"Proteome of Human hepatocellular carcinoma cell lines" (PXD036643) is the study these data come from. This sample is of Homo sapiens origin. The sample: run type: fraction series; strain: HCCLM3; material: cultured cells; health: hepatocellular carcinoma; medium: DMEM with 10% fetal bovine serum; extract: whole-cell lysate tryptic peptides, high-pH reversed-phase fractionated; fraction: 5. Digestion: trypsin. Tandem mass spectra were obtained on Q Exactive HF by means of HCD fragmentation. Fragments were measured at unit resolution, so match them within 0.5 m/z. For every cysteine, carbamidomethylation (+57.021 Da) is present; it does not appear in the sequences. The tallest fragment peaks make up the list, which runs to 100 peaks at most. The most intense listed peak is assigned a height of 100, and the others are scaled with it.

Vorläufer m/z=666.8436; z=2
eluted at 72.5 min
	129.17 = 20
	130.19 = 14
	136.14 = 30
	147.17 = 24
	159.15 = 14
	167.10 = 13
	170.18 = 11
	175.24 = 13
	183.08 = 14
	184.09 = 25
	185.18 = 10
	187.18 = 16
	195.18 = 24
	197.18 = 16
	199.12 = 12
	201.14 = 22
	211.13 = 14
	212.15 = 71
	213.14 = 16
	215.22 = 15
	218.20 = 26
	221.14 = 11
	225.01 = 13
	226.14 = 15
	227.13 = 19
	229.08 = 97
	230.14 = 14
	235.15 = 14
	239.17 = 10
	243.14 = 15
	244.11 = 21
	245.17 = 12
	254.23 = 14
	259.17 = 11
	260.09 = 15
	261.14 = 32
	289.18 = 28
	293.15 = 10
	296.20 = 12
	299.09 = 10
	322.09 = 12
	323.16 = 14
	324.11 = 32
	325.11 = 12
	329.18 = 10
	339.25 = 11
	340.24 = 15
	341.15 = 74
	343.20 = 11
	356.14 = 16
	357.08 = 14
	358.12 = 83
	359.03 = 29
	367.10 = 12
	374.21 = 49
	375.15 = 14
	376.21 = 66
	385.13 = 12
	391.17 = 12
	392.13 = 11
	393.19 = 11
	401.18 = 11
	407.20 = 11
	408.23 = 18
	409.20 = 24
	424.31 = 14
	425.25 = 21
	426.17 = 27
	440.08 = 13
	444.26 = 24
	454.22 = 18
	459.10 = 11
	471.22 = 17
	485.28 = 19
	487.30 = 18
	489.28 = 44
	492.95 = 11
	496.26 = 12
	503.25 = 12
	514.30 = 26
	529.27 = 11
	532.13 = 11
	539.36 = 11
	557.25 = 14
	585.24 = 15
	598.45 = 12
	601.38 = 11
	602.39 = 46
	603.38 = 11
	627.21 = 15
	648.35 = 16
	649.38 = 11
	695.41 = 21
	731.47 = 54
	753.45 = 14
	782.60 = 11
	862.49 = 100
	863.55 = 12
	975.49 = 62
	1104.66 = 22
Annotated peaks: 147.17 y1+ +K | 218.20 y2+ +A | 289.18 y3+ +A | 376.21 y4+ +S | 489.28 y5+ +L | 602.39 y6+ +L | 731.47 y7+ +E | 862.49 y8+ +M | 975.49 y9+ +I | 1104.66 y10+ +E | 229.08 b2+ +NN | 358.12 b3+ +E | 471.22 b4+ +I | 211.13 b2-H2O+ | 212.15 b2-NH3+ | 341.15 b3-NH3+ | 454.22 b4-NH3+ | 585.24 b5-NH3+ | 201.14 a2+ or y2-NH3+ | 359.03 b3+ isotope | 603.38 y6+ isotope | 863.55 y8+ isotope
Match: NNEIMELLSAAK
Estimated confidence: 0.99
PTMs: none | Formula: C56H97N15O20S | Monoisotopic mass: 1331.6755 Da | Precursor mass error: -2.1 ppm | Bond coverage: 10 of 11 | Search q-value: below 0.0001 | From protein: Ankyrin repeat- and BTB/POZ domain-containing protein 3 (ABTB3, A6QL63) | Measured neutral mass: 1331.673 Da | Residues the ladder does not order: none